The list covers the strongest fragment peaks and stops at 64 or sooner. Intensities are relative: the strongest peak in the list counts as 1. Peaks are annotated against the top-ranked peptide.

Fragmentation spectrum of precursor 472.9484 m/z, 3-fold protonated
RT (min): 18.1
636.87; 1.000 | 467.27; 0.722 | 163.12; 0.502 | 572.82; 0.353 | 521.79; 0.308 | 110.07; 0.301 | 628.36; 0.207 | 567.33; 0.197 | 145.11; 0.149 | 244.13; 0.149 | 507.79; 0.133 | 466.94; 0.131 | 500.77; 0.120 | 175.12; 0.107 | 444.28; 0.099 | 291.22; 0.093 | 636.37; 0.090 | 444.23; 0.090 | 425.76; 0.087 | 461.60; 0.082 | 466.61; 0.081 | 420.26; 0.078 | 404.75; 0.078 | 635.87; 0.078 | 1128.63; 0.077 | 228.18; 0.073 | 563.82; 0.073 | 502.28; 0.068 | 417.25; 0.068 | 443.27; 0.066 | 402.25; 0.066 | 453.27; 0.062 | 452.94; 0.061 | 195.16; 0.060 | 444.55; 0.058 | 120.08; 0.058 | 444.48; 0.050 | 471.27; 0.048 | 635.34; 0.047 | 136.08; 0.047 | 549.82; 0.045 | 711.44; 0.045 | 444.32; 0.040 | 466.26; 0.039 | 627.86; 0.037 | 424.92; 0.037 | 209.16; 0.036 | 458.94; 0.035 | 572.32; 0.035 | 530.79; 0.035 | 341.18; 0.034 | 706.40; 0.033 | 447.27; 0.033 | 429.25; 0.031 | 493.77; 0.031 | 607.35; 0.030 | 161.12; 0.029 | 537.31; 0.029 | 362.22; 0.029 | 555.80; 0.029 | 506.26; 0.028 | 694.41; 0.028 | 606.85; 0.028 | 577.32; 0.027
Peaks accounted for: {"120.08": "Imm-F", "136.08": "Imm-Y", "145.11": "intact tag", "209.16": "b1++", "291.22": "y1", "362.22": "y4++", "402.25": "y2-H2O", "417.25": "b4-NH3++", "420.26": "y2", "425.76": "b4++", "466.94": "prec-H2O+++", "467.27": "prec-NH3+++", "500.77": "y6++", "563.82": "b6++", "567.33": "y3", "694.41": "b3", "706.40": "y4-NH3"}
Candidates, best first: {"[iTRAQ4plex]-K[iTRAQ4plex]YNRFEK[iTRAQ4plex]": "98%"}
Mass error: -1.2 ppm; Matched intensity: 29%; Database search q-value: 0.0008; From protein: Small ribosomal subunit protein uS17 (RPS11, P62280); Measured neutral mass: 1415.823 Da; Order not fixed by the main ion series: Y2-N3

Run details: This sample is of Homo sapiens origin. Recorded for this sample: strain: HCT116; material: cells; health: colorectal cancer; itraq mix: metastatic clone (116, 117) vs non-metastatic parent clone (114, 115). The protease used was trypsin. Note that the instrument was LTQ Orbitrap Velos.